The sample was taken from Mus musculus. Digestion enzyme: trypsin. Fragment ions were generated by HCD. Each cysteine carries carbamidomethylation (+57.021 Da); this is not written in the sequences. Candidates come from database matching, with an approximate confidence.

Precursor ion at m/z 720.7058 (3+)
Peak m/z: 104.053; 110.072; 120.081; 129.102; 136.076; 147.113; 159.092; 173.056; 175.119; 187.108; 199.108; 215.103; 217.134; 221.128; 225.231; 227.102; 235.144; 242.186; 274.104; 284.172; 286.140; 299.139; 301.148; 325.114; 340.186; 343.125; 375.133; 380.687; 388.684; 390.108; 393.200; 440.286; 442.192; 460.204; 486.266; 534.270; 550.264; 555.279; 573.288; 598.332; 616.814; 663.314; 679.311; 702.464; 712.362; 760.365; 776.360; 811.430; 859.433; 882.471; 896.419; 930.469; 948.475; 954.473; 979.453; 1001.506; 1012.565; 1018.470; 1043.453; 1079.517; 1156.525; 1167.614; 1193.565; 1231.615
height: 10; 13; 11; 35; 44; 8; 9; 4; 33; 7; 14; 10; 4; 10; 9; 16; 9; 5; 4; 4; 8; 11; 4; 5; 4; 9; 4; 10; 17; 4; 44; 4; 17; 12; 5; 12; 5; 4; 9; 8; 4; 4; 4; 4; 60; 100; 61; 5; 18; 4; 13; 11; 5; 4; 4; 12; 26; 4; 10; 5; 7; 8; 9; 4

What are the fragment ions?
M immonium (104.053), b2 (173.056), y1 (175.119), b3 (274.104), int(PEI) (340.186), b4-H2O (343.125), y6++ (380.687), int(LKPT) (440.286), b5-H2O (442.192), b5 (460.204), y4 (534.270), b6-H2O (555.279), b6 (573.288), y5 (663.314), y6 (760.365), y7 (859.433), y8 (930.469), y9 (1001.506), b10 (1012.565)

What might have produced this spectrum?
{"GDTSVLKPTLM(+15.99)AAVPEIMDR": 0.99}

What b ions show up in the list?
b2, b3, b5, b6 and b10.

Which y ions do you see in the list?
y1, y4, y5, y6, y7, y8 and y9.

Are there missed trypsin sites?
Zero.